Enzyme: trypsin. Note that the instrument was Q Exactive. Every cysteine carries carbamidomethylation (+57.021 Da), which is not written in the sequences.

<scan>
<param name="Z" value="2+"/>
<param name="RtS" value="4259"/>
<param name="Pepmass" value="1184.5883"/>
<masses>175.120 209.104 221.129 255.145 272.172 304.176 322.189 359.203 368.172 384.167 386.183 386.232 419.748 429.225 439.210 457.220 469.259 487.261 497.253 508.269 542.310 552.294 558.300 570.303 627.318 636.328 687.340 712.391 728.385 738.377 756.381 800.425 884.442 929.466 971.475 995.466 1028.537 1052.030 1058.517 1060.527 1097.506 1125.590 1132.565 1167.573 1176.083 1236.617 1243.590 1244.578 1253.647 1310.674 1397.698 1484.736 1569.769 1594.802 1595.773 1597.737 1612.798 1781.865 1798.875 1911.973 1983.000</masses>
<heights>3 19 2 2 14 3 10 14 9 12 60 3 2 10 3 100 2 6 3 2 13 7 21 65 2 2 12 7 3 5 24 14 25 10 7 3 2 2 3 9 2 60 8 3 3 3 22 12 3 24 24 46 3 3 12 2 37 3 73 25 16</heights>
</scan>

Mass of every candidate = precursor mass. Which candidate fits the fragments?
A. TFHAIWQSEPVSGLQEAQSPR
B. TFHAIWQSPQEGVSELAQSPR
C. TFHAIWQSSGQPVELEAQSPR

TFHAIWQSSGQPVELEAQSPR, listed as C.

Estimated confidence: firm, 99%
Ion assignments:
y1	175.120
internal HA	209.104
a2	221.129
y2-NH3	255.145
y2	272.172
internal HAI	322.189
y3	359.203
b3-H2O	368.172
b3	386.183
a4	429.225
b4-H2O	439.210
b4	457.220
y4-H2O	469.259
y4	487.261
internal HAIW	508.269
a5	542.310
b5-H2O	552.294
y5	558.300
b5	570.303
y11²⁺	627.318
y6	687.340
a6	728.385
b6-H2O	738.377
b6	756.381
y7	800.425
b7	884.442
y8	929.466
b8	971.475
y9	1028.537
y19-NH3²⁺	1052.030
b9	1058.517
y19²⁺	1060.527
b10-H2O	1097.506
y10	1125.590
precursor-NH3²⁺	1176.083
y11-NH3	1236.617
b11	1243.590
y11	1253.647
y12	1310.674
y13	1397.698
y14	1484.736
y15-H2O	1594.802
y15-NH3	1595.773
y15	1612.798
y16-NH3	1781.865
y16	1798.875
y17	1911.973
y18	1983.000